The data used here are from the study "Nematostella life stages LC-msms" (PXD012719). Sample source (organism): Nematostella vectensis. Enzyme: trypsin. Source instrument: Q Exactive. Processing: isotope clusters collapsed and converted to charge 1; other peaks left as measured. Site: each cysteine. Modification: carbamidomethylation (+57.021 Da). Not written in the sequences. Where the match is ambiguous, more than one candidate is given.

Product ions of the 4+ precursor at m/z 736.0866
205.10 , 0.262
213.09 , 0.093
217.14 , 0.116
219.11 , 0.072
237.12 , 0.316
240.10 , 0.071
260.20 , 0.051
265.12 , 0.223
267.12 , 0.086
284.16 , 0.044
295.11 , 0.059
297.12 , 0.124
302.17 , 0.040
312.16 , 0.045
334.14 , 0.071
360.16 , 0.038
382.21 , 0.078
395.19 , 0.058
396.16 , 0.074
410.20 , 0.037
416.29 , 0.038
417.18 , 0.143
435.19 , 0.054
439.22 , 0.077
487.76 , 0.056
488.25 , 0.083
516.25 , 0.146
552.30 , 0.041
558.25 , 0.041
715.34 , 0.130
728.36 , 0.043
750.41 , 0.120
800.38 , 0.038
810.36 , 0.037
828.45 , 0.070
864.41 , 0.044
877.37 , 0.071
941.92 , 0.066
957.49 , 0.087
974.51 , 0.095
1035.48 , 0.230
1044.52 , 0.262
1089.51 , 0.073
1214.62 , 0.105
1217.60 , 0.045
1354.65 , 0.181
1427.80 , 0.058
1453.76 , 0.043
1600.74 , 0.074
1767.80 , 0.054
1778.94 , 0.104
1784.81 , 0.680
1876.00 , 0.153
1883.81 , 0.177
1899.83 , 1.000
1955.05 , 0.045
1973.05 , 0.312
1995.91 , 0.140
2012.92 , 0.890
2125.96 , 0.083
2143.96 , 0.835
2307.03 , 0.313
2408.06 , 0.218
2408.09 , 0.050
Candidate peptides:
#1 GFETVTYMIDGQNMHQDSHGNYGVLK: 99%
Mods: none | Formula: C127H189N35O42S2 | Calculated monoisotopic mass: 2940.3171 Da | Intensity explained: 67% | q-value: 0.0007 | Taxon: Nematostella vectensis | Precursor neutral mass: 2940.317 Da
Labelled peaks:
* 260.20 = y2
* 416.29 = y4
* 750.41 = y7
* 974.51 = y9
* 487.76 = y9^2
* 1217.60 = y11
* 1354.65 = y12
* 800.38 = y14^2
* 864.41 = y15^2
* 1784.81 = y16
* 1899.83 = y17
* 2012.92 = y18
* 2143.96 = y19
* 2307.03 = y20
* 2408.09 = y21
* 205.10 = b2
* 334.14 = b3
* 435.19 = b4
* 957.49 = y9-17
* 1767.80 = y16-17
* 941.92 = y17-17^2
* 1995.91 = y18-17
* 2125.96 = y19-18
* 417.18 = b4-18
* 516.25 = b5-18
* 237.12 = int TY-28
* 265.12 = int TY
* 267.12 = int YM-28
* 284.16 = int TVT-18
* 295.11 = int YM
* 302.17 = int TVT
* 360.16 = int MID
* 396.16 = int TYM